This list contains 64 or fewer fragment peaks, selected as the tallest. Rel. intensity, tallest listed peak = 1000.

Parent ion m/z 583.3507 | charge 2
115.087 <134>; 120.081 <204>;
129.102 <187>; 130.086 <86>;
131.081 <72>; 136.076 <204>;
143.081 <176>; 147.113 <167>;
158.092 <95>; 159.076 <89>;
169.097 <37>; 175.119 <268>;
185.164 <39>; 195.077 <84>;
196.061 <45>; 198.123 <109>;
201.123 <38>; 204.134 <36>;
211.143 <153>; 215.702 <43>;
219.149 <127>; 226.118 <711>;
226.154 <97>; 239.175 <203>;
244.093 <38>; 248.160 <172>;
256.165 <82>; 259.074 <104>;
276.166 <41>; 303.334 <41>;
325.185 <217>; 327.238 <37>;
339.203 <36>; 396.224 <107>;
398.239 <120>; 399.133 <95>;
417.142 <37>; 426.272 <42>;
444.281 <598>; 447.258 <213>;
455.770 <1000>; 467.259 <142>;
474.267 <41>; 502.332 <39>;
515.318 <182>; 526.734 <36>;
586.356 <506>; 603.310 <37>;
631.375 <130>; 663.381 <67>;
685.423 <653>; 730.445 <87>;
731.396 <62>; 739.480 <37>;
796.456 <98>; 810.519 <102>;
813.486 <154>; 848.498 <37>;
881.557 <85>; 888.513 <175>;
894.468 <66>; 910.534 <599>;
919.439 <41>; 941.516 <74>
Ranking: {"AALPQVAAPVTK": "99%"}
Modified residues: none
Theoretical neutral mass: 1164.6867 Da
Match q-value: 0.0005
Observed mass: 1164.687 Da
Annotation:
115.087 a2
129.102 y1-H2O
130.086 y1-NH3
143.081 b2
147.113 y1
169.097 internal-AP
198.123 internal-PQ-CO
201.123 internal-VT
211.143 internal-LP
226.118 internal-PQ
248.160 y2
256.165 b3
325.185 internal-PQV
339.203 internal-LPQ
396.224 internal-PQVA
398.239 y8-H2O++
426.272 y4-H2O
444.281 y4
447.258 y9-NH3++
455.770 y9++
467.259 internal-PQVAA
515.318 y5
586.356 y6
685.423 y7
796.456 y8-NH3
813.486 y8
910.534 y9

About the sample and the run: Cleavage enzyme: trypsin. For these measurements the instrument was Q Exactive HF.